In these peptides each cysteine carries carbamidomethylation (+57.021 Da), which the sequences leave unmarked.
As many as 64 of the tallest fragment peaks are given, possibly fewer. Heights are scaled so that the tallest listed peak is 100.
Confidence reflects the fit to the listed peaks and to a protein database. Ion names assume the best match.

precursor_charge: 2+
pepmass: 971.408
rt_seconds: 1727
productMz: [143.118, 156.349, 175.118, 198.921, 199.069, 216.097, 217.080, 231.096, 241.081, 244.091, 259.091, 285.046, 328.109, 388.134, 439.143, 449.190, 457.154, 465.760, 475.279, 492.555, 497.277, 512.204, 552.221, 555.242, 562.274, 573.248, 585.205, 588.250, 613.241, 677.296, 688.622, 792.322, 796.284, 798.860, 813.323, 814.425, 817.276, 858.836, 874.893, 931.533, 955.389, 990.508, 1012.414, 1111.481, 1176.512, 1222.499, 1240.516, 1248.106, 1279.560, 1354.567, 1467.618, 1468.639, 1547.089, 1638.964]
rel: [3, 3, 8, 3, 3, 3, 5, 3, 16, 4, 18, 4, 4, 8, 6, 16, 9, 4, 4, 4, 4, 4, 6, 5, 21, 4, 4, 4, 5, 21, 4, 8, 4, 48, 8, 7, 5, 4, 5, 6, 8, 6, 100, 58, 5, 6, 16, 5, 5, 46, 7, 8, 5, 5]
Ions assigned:
175.118 y1
449.190 y4
562.274 y5
677.296 y6
792.322 y7
955.389 y8
1012.414 y9
1111.481 y10
1240.516 y11
1354.567 y12
259.091 b2
388.134 b3
588.250 b5
1222.499 y11-H2O
241.081 b2-H2O
457.154 b4-H2O
813.323 b7-H2O
231.096 a2
199.069 ES-H2O internal
216.097 NE-CO internal
217.080 ES internal
244.091 NE internal
Sequence: EEESLNEVGYDDIGGCR, probability 0.99
Formula: C78H120N22O34S
Monoisotopic mass: 1940.8058 Da
Intensity explained: 67%
Protein: Transitional endoplasmic reticulum ATPase (VCP, P55072)
Position in protein: 194-210
Precursor neutral mass: 1940.801 Da

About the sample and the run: The origin of the sample is Homo sapiens. Sample details: run type: fraction series; strain: Hep3B; material: cells; health: hepatocellular carcinoma; method: Q Exactive, data-dependent LC-MS/MS; fraction: fraction 15. Method used for fragmentation: HCD.